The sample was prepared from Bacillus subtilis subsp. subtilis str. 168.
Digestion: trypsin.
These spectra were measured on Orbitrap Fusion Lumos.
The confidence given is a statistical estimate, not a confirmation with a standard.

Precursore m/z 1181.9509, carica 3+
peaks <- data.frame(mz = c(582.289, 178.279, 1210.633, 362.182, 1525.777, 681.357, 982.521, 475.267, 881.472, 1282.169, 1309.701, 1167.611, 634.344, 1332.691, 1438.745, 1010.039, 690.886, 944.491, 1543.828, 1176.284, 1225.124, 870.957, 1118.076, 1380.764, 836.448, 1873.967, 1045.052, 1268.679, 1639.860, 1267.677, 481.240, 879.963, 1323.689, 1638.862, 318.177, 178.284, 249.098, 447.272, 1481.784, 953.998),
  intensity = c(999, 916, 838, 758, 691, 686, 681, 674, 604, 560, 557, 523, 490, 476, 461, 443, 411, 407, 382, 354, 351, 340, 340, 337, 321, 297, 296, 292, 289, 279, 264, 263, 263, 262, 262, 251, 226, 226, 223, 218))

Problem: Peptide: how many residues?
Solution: Length: 32 residues.

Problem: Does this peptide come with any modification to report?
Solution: Yes, this peptide has cyclisation to pyroglutamate on the N-terminus.

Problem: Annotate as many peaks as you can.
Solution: 318.18: y3 +NGK, 481.24: y4 +Y, 582.29: y5 +T, 681.36: y6 +V, 881.47: y8 +SL, 982.52: y9 +T, 1210.63: y11 +DI, 1309.70: y12 +V, 1438.75: y13 +E, 1525.78: y14 +S, 1638.86: y15 +L, 249.10: b2 +(-17.03)-QH, 362.18: b3 +L, 475.27: b4 +L, 1267.68: b12, 634.34: b12²⁺, 1380.76: b13 +L, 690.89: b13²⁺, 1543.83: b14 +Y, 836.45: b15²⁺ +Q, 879.96: b16²⁺ +S, 1010.04: b18²⁺ +FL, 1118.08: b20²⁺ +SE, 1167.61: b21²⁺ +V, 1225.12: b22²⁺ +D, 1481.78: b27²⁺, 1639.86: y30-NH3²⁺, 870.96: b16-H2O²⁺, 944.49: b17-H2O²⁺, 1045.05: b19-NH3²⁺, 447.27: a4, 1176.28: precursor-NH3³⁺, 1268.68: b12 isotope

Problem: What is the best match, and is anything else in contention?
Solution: (-17.03)-QHLLPKPGNEVALYQSFLSEVDITSLVTYNGK (0.99)

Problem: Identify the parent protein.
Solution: Uncharacterized protein YprB (yprB, P50837), residues 138 to 169.